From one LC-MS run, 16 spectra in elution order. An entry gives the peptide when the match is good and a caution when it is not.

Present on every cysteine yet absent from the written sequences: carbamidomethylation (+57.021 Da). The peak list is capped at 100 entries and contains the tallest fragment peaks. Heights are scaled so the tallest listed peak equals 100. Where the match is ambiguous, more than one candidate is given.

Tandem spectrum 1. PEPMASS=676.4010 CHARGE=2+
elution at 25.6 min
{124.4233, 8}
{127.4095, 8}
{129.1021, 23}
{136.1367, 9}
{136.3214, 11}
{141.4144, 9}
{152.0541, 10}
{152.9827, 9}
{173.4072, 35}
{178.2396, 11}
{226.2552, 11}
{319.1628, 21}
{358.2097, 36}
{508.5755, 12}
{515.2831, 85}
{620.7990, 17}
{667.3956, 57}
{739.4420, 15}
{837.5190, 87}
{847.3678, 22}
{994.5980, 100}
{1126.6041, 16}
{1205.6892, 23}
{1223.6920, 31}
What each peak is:
ion	m/z
y_3	319.1628
y_5	515.2831
y_10	994.5980
y_13	1223.6920
b_4	358.2097
b_9	837.5190
b_13	1205.6892
y_1-H2O	129.1021
p-H2O^2	667.3956
Plausible peptides:
- KGTAPGLIVPVGDK (prob. 90%)
Mods: none; Chemical formula: C61H106N16O18; Share of listed intensity explained: 70%; Residues the ladder does not order: G2-A4, P5-V9, P10-V11, G12-D13

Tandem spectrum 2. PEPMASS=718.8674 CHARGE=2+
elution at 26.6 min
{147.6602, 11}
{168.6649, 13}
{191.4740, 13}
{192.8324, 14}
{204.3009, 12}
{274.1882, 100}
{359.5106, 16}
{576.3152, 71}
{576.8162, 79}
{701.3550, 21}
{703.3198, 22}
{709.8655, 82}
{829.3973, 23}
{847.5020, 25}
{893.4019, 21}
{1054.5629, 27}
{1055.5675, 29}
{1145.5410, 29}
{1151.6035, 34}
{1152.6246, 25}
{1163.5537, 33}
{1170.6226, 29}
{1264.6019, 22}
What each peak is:
ion	m/z
y_2	274.1882
y_7	847.5020
y_10	1170.6226
b_6	703.3198
b_10	1163.5537
y_10-H2O	1152.6246
y_10-H2O^2	576.8162
b_10-H2O	1145.5410
p-H2O^2	709.8655
Plausible peptides:
- EHGEHLVFVDVR (prob. 90%)
Mods: none; Chemical formula: C64H97N19O19; Share of listed intensity explained: 56%; Residues the ladder does not order: E1-H2, G3-H5, V7-D10, V11-R12

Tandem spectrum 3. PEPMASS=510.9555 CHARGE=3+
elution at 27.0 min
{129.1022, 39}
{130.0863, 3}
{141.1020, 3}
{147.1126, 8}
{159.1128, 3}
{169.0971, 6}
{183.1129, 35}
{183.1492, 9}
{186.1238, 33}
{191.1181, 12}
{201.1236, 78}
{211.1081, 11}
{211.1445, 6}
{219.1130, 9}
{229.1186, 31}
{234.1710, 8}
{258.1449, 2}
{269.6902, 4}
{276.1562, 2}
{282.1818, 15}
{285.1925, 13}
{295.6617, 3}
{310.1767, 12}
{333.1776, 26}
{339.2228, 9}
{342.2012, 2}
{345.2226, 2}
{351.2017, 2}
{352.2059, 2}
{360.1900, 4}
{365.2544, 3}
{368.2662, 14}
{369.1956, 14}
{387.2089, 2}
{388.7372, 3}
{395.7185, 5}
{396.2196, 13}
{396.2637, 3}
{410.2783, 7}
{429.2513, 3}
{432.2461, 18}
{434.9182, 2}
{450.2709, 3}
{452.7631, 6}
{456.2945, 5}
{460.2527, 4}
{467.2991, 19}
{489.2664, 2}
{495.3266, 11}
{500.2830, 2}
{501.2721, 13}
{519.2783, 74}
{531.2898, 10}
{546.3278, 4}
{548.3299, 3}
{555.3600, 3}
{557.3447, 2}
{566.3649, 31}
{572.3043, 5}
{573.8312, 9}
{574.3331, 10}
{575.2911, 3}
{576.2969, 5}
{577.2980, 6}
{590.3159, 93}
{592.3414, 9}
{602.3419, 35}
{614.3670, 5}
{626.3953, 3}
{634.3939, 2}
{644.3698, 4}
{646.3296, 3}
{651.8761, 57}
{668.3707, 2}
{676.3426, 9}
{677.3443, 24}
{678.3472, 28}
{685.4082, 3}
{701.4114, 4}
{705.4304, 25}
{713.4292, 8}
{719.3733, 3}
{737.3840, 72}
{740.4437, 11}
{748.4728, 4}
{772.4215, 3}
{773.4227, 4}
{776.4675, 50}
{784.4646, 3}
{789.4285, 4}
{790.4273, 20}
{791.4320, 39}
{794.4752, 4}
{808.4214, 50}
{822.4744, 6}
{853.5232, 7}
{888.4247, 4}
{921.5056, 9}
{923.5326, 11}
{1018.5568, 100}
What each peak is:
ion	m/z
y_1	147.1126
y_2	276.1562
y_3	333.1776
y_4	432.2461
y_5	519.2783
y_6	590.3159
y_6^2	295.6617
y_7	737.3840
y_7^2	369.1956
y_8	808.4214
y_9	921.5056
y_10	1018.5568
y_11^2	573.8312
y_12^2	602.3419
y_13^2	651.8761
y_13^3	434.9182
y_14^2	701.4114
b_2	229.1186
b_8	794.4752
y_1-H2O	129.1022
y_1-NH3	130.0863
y_2-H2O	258.1449
y_5-H2O	501.2721
y_6-H2O	572.3043
y_7-H2O	719.3733
y_7-H2O^2	360.1900
b_2-H2O	211.1081
b_3-H2O	310.1767
b_6-H2O	592.3414
b_7-H2O	705.4304
b_8-H2O	776.4675
b_8-H2O^2	388.7372
b_9-H2O	923.5326
a_2	201.1236
int(PI-CO)	183.1492
int(GK)	186.1238
int(AF-CO)	191.1181
int(PI)	211.1445
int(AF)	219.1130
int(PIA)	282.1818
int(VGK)	285.1925
int(GKPI)	396.2637
int(KPIA)	410.2783
int(PIAF)	429.2513
y_11^2+i	574.3331
Plausible peptides:
- EVVGKPIAFASVGEK (prob. 99%)
Mods: none; Chemical formula: C70H115N17O21; Share of listed intensity explained: 70%; Residues the ladder does not order: none
Another precursor seems to contribute: KLESGMNQLADAVR (3+, m/z 511.27): y_3 345.2226, y_4 460.2527, y_5 531.2898, y_6 644.3698, b_8 888.4247

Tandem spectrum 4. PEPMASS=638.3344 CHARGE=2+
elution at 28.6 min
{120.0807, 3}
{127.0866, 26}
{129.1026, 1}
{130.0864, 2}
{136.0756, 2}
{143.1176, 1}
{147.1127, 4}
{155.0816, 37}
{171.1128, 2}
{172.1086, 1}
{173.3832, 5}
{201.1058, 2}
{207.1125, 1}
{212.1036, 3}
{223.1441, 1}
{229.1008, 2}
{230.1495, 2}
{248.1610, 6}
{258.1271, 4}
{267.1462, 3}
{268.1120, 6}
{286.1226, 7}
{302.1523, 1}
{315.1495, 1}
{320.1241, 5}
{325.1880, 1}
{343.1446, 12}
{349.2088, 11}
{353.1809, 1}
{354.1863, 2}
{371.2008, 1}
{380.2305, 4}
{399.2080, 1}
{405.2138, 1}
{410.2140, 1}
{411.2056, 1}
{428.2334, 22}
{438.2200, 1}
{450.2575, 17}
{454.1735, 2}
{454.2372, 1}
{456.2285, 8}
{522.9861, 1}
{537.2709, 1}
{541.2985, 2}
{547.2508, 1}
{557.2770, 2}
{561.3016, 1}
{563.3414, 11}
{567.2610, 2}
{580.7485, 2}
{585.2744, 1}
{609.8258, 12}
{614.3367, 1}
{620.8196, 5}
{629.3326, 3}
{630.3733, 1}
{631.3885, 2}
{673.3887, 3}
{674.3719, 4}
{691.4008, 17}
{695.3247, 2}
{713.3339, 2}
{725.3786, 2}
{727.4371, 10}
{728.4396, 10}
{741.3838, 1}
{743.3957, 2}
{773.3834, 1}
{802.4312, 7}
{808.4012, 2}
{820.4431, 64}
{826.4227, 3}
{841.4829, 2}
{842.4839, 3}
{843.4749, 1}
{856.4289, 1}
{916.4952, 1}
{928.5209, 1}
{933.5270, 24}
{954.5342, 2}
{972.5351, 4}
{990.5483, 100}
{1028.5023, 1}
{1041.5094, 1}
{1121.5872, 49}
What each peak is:
ion	m/z
y_1	147.1127
y_2	248.1610
y_3	349.2088
y_4	450.2575
y_5	563.3414
y_6	691.4008
y_7	820.4431
y_8	933.5270
y_9	990.5483
y_10	1121.5872
y_10^2	561.3016
y_11^2	609.8258
b_2	155.0816
b_3	286.1226
b_4	343.1446
b_5	456.2285
b_6	585.2744
b_7	713.3339
b_8	826.4227
b_10	1028.5023
y_1-H2O	129.1026
y_1-NH3	130.0864
y_2-H2O	230.1495
y_6-H2O	673.3887
y_6-NH3	674.3719
y_7-H2O	802.4312
y_8-NH3	916.4952
y_9-H2O	972.5351
b_3-H2O	268.1120
b_5-H2O	438.2200
b_6-H2O	567.2610
b_7-H2O	695.3247
b_8-H2O	808.4012
a_2	127.0866
a_3	258.1271
a_4	315.1495
a_5	428.2334
a_6	557.2770
p-H2O^2	629.3326
int(GI-CO)	143.1176
int(GI)	171.1128
int(PM-CO)	201.1058
int(PM)	229.1008
int(MGI)	302.1523
int(PMGI)	399.2080
Plausible peptides:
- GPMGIEQLTTTK (prob. 99%)
Mods: none; Chemical formula: C54H94N14O19S; Share of listed intensity explained: 84%; Residues the ladder does not order: none

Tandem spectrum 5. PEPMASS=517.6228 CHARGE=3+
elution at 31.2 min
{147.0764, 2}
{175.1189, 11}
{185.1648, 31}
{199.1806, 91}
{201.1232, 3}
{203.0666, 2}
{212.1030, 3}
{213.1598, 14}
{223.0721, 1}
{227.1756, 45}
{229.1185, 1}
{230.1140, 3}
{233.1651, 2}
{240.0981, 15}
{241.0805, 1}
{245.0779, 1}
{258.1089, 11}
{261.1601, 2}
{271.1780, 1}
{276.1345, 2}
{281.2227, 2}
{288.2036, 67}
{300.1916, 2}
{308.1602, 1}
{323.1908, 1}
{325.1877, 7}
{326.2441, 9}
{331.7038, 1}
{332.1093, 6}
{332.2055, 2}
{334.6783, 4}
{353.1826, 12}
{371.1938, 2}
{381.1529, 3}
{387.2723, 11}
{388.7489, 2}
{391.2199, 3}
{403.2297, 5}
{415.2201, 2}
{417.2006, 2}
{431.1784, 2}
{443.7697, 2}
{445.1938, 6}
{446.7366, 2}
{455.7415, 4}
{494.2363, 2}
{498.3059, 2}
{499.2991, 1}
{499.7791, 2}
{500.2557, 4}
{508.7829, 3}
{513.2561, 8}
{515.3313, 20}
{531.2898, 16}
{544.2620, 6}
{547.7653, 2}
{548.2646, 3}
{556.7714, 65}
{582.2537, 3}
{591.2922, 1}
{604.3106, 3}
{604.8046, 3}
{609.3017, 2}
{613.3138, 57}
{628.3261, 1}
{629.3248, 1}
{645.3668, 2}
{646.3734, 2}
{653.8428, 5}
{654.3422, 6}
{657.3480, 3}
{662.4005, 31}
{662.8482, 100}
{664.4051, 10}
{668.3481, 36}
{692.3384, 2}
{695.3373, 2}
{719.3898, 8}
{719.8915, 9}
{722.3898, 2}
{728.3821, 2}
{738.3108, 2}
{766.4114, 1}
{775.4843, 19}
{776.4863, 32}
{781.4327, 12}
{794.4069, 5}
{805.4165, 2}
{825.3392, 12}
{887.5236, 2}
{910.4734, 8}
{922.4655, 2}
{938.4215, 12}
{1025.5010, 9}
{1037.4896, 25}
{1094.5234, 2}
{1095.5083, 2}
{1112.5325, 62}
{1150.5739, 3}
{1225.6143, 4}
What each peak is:
ion	m/z
y_1	175.1189
y_2	288.2036
y_3	403.2297
y_4	531.2898
y_5	668.3481
y_5^2	334.6783
y_6	781.4327
y_6^2	391.2199
y_7	910.4734
y_7^2	455.7415
y_8	1025.5010
y_8^2	513.2561
y_9	1112.5325
y_9^2	556.7714
y_10	1225.6143
y_10^2	613.3138
y_11^2	662.8482
y_12^2	719.3898
b_2	227.1756
b_3	326.2441
y_2-NH3	271.1780
y_7-H2O^2	446.7366
y_9-H2O	1094.5234
y_9-NH3	1095.5083
y_9-H2O^2	547.7653
y_10-H2O^2	604.3106
y_10-NH3^2	604.8046
y_11-H2O^2	653.8428
a_2	199.1806
int(IV-CO)	185.1648
int(IS)	201.1232
int(SD)	203.0666
int(IV)	213.1598
int(DL)	229.1185
int(DE)	245.0779
int(VIS)	300.1916
int(SDE)	332.1093
int(HQD)	381.1529
int(VISD)	415.2201
int(ISDE)	445.1938
int(IHQD)	494.2363
y_9-H2O^2+i	548.2646
y_11-H2O^2+i	654.3422
y_12^2+i	719.8915
Plausible peptides:
- LIVISDEIHQDLR (prob. 99%)
Mods: none; Chemical formula: C68H115N19O22; Share of listed intensity explained: 71%; Residues the ladder does not order: none
Another precursor seems to contribute: EQIFQVIR (2+, m/z 516.80): b_2 258.1089, b_3 371.1938, y_3 387.2723, y_4 515.3313, y_5 662.4005, y_6 775.4843

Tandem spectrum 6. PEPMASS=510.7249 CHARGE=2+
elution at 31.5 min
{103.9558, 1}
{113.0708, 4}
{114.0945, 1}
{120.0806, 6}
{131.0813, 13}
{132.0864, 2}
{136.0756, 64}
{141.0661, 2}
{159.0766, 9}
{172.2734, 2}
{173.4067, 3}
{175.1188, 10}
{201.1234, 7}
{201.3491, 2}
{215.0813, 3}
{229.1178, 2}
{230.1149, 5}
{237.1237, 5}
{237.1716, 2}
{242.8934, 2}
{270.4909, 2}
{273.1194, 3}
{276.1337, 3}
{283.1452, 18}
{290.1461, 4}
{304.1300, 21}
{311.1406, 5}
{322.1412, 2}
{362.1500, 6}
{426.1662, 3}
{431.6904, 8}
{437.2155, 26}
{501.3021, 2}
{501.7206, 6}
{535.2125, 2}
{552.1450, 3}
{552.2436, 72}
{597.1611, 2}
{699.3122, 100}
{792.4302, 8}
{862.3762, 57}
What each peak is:
ion	m/z
y_1	175.1188
y_2	290.1461
y_3	437.2155
y_4	552.2436
y_5	699.3122
y_6	862.3762
y_6^2	431.6904
b_2	159.0766
b_3	322.1412
y_2-NH3	273.1194
y_4-NH3	535.2125
b_2-H2O	141.0661
b_3-H2O	304.1300
a_2	131.0813
p-H2O^2	501.7206
int(YF-CO)	283.1452
int(YF)	311.1406
int(YFD)	426.1662
imm. F	120.0806
imm. Y	136.0756
a_2+i	132.0864
Plausible peptides:
- GTYFDFDR (prob. 99%)
Mods: none; Chemical formula: C47H61N11O15; Share of listed intensity explained: 87%; Residues the ladder does not order: G1-T2

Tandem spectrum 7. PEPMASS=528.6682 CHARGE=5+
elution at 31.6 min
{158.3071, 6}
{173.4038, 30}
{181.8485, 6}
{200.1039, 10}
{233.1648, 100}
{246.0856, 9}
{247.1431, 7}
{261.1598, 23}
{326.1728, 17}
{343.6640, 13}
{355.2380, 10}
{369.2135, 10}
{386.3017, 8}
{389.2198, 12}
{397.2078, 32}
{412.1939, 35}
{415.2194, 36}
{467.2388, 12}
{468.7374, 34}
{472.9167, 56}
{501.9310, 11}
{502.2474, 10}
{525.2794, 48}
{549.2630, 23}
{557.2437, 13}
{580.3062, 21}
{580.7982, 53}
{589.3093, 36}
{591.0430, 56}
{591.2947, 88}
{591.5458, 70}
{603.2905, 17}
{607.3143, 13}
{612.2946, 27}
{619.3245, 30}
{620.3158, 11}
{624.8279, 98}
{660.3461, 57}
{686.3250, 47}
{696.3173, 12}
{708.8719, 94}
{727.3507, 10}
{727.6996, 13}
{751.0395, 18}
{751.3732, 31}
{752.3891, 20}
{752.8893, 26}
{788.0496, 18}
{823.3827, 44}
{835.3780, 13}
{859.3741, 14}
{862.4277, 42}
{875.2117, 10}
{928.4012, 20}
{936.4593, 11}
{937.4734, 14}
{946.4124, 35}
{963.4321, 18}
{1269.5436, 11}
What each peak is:
ion	m/z
y_5	549.2630
y_6	686.3250
y_6^2	343.6640
y_7	823.3827
y_7^2	412.1939
y_8	936.4593
y_8^2	468.7374
y_9^2	525.2794
y_10^2	589.3093
y_11^2	624.8279
y_12^2	660.3461
y_13^2	708.8719
y_13^3	472.9167
y_14^2	752.3891
y_14^3	501.9310
y_16^2	862.4277
y_21^3	751.0395
b_2	261.1598
b_3	389.2198
b_11^2	612.2946
y_10-H2O^2	580.3062
y_10-NH3^2	580.7982
b_11-H2O^2	603.2905
a_2	233.1648
int(QA)	200.1039
y_21^3+i	751.3732
y_14^2+i	752.8893
Plausible peptides:
- FIQAGYHVGYSPAAQLIHHESASR (prob. 99%)
Mods: none; Chemical formula: C119H175N35O34; Share of listed intensity explained: 60%; Residues the ladder does not order: F1-I2, A4-V8, G9-Y10, E20-R24

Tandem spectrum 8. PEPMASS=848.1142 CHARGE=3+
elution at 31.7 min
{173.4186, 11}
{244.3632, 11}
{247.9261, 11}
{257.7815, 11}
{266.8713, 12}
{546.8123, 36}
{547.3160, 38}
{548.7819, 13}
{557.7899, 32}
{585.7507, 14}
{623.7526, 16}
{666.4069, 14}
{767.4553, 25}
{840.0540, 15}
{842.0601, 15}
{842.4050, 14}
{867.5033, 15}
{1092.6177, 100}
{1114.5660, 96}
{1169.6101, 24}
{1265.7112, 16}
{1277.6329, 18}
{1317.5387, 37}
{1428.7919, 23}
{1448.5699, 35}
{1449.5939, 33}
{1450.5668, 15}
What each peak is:
ion	m/z
y_10	1114.5660
y_10^2	557.7899
y_11	1277.6329
b_8	867.5033
b_12	1265.7112
b_13	1428.7919
y_10-H2O^2	548.7819
Plausible peptides:
- LGETPQKLPSTLYPDSEEPITVK (prob. 60%)

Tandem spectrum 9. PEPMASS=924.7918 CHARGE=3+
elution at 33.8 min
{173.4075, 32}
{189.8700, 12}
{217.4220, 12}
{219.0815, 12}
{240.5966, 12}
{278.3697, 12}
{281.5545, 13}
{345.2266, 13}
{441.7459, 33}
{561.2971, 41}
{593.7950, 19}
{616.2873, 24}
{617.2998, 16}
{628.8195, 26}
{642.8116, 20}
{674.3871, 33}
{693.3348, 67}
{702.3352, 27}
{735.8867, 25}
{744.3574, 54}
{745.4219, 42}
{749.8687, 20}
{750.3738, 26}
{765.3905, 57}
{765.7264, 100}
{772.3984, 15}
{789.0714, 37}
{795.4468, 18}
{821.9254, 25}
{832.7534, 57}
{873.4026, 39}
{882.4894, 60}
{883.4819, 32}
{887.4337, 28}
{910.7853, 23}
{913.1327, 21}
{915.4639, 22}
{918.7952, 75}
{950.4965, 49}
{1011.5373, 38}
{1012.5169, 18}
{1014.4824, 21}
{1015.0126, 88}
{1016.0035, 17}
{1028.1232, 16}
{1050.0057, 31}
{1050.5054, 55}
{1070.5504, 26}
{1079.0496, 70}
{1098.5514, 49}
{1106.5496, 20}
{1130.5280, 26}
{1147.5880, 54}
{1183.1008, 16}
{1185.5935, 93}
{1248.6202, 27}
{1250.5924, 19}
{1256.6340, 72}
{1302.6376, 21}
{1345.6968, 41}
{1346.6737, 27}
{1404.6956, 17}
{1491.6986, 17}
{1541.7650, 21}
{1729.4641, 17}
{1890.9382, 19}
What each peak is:
ion	m/z
y_3	345.2266
y_5	561.2971
y_6	674.3871
y_7	745.4219
y_8	882.4894
y_8^2	441.7459
y_9	1011.5373
y_10	1098.5514
y_11	1185.5935
y_12	1256.6340
y_12^2	628.8195
y_14^2	735.8867
y_15	1541.7650
y_16^2	821.9254
y_19^2	950.4965
y_20^2	1015.0126
y_21^2	1079.0496
y_22^2	1147.5880
y_23^2	1183.1008
y_23^3	789.0714
y_24^2	1248.6202
y_24^3	832.7534
b_5	616.2873
b_6	744.3574
b_7	873.4026
b_10	1130.5280
b_12	1302.6376
b_13^2	702.3352
b_18	1890.9382
b_19^2	1014.4824
b_20^2	1050.0057
b_21^2	1106.5496
y_21-NH3^2	1070.5504
b_12-H2O^2	642.8116
b_13-H2O^2	693.3348
b_14-H2O^2	749.8687
b_14-NH3^2	750.3738
p-H2O^3	918.7952
b_20^2+i	1050.5054
Plausible peptides:
- LYMAHQEGTVTATLASSEHAISEAVR (prob. 99%)
Mods: none; Chemical formula: C118H190N34O41S; Share of listed intensity explained: 70%; Residues the ladder does not order: L1-Y2, G8-V10, S22-E23, A24-R26

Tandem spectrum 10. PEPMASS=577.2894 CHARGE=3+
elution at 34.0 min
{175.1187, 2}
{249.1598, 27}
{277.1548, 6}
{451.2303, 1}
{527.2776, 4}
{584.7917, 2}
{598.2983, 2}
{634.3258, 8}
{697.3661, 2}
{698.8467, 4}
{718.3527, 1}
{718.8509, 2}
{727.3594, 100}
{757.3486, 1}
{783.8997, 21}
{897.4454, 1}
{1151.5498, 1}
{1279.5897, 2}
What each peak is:
ion	m/z
y_1	175.1187
y_3	451.2303
y_4	598.2983
y_5	697.3661
y_7	897.4454
y_8^2	527.2776
y_9^2	584.7917
y_10^2	634.3258
y_11^2	698.8467
y_12^2	727.3594
y_13^2	783.8997
b_2	277.1548
y_9-NH3	1151.5498
y_12-H2O^2	718.3527
y_12-NH3^2	718.8509
a_2	249.1598
Plausible peptides:
- YLGEVDRAEVFFER (prob. 99%)
Mods: none; Chemical formula: C79H116N20O24; Share of listed intensity explained: 98%; Residues the ladder does not order: A8-E9, F12-E13

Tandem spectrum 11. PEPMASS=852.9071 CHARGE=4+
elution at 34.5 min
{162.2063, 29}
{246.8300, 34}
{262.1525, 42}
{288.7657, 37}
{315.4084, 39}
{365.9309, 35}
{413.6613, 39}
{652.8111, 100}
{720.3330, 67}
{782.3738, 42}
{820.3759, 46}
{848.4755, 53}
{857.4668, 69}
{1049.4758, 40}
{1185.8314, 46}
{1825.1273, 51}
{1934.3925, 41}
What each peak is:
ion	m/z
y_2	262.1525
y_8	820.3759
y_11	1049.4758
y_14^2	652.8111
Plausible peptides:
- NLLTSHGFKLVNGVM(+15.99)TCESPGTGATNCGAGVSR (prob. 60%)

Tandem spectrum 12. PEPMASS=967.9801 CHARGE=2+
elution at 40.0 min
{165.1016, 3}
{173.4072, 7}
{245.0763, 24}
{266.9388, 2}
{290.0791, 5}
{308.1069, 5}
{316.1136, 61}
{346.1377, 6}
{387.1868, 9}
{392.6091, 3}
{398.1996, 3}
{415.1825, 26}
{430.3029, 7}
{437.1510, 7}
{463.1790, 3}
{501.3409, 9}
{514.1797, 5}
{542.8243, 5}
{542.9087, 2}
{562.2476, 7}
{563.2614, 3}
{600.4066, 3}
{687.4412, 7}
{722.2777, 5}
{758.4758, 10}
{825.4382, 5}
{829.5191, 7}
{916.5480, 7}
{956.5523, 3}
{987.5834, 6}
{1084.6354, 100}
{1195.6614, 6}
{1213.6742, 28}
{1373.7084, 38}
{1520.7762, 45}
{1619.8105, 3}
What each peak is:
ion	m/z
y_4	430.3029
y_5	501.3409
y_6	600.4066
y_7	687.4412
y_8	758.4758
y_9	829.5191
y_10	916.5480
y_11	987.5834
y_12	1084.6354
y_12^2	542.8243
y_13	1213.6742
y_14	1373.7084
y_15	1520.7762
b_2	245.0763
b_3	316.1136
b_4	415.1825
b_5	562.2476
b_6	722.2777
y_13-H2O	1195.6614
a_4	387.1868
int(CE)	290.0791
int(FC)	308.1069
int(FCE)	437.1510
Plausible peptides:
- DEAVFCEPASAASVAGLLK (prob. 99%)
Mods: only the fixed ones; Chemical formula: C84H135N21O29S; Share of listed intensity explained: 90%; Residues the ladder does not order: D1-E2, G16-K19

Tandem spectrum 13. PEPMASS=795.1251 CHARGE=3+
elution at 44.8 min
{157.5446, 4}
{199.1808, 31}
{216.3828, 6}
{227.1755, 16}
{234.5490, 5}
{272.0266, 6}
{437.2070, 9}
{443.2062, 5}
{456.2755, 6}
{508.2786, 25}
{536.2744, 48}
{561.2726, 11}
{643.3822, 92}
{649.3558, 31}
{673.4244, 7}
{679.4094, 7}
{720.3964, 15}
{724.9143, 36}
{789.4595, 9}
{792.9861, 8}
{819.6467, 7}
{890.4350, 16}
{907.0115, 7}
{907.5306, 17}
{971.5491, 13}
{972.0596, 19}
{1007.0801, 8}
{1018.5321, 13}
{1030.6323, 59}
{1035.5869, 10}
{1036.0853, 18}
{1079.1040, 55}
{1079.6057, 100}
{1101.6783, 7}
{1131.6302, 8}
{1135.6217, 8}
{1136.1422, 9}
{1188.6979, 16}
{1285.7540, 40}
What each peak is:
ion	m/z
y_7	890.4350
y_8	1018.5321
y_9	1131.6302
y_16^2	971.5491
y_17^2	1007.0801
y_18^2	1035.5869
y_19^2	1079.1040
y_20^2	1135.6217
b_2	227.1755
y_7-NH3^2	437.2070
a_2	199.1808
p-NH3^3	789.4595
y_18^2+i	1036.0853
y_19^2+i	1079.6057
Plausible peptides:
- LLSGAETQLLLLIKPQFEVDR (prob. 90%)
Mods: none; Chemical formula: C109H183N27O32; Share of listed intensity explained: 39%; Residues the ladder does not order: E6-L12, P15-R21

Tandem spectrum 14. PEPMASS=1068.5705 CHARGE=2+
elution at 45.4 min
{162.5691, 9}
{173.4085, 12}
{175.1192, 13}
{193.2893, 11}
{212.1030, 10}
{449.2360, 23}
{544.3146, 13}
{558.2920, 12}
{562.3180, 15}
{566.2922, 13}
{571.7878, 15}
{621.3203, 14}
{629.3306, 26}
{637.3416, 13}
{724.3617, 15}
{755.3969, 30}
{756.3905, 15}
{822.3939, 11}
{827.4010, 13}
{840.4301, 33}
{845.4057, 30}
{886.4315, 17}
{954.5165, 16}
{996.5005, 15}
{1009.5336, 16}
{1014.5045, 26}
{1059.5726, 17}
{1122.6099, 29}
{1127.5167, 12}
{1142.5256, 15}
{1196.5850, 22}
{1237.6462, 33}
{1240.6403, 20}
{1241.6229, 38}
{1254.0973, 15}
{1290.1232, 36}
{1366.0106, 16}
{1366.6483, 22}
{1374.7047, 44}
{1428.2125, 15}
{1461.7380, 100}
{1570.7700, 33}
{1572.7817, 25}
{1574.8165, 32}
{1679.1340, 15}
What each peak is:
ion	m/z
y_1	175.1192
y_6	724.3617
y_9	1009.5336
y_10	1122.6099
y_11	1237.6462
y_12	1374.7047
y_13	1461.7380
y_14	1574.8165
b_4	449.2360
b_5	562.3180
b_5-H2O	544.3146
p-H2O^2	1059.5726
Plausible peptides:
- LTYALISHDLSVVSYLADR (prob. 99%)
Mods: none; Chemical formula: C97H154N24O30; Share of listed intensity explained: 36%; Residues the ladder does not order: L1-A4, S11-V13, S14-D18

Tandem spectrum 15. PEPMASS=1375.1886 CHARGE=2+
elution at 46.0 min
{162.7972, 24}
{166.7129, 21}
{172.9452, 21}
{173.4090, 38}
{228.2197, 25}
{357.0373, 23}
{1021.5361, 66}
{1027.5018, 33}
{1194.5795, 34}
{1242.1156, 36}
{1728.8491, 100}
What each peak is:
ion	m/z
y_16	1728.8491
b_9	1021.5361
b_22-NH3^2	1194.5795
Plausible peptides:
- YAQLGLLFDPGHGWNYSVATDVLGR (prob. 60%)

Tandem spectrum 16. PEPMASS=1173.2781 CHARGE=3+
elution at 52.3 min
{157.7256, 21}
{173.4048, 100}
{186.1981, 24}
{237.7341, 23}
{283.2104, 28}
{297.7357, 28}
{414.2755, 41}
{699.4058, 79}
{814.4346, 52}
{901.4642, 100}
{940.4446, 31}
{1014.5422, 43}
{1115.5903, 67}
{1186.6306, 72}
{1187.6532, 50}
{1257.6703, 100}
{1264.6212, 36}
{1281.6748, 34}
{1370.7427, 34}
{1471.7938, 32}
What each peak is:
ion	m/z
y_4	414.2755
y_7	699.4058
y_8	814.4346
y_9	901.4642
y_10	1014.5422
y_11	1115.5903
y_12	1186.6306
y_13	1257.6703
y_14	1370.7427
y_15	1471.7938
b_9	940.4446
b_12	1264.6212
Plausible peptides:
- FVIDGASYSPQVLAGLNWQTIAATLSDPTSPVAK (prob. 90%)
Mods: none; Chemical formula: C160H249N39O50; Share of listed intensity explained: 69%; Residues the ladder does not order: F1-S9, P10-V12, L13-Q19, P28-S30, P31-K34

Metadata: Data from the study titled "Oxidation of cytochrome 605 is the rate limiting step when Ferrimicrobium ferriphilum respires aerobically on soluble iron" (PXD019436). The material is from Ferrimicrobium acidiphilum DSM 19497. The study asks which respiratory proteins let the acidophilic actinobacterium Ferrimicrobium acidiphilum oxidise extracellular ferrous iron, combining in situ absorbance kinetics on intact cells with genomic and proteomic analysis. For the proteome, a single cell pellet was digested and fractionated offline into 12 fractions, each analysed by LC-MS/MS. Conditions of this sample: strain: DSM 19497; material: cells. Protease for the digest: trypsin. Run on Orbitrap Fusion, fragmented with HCD.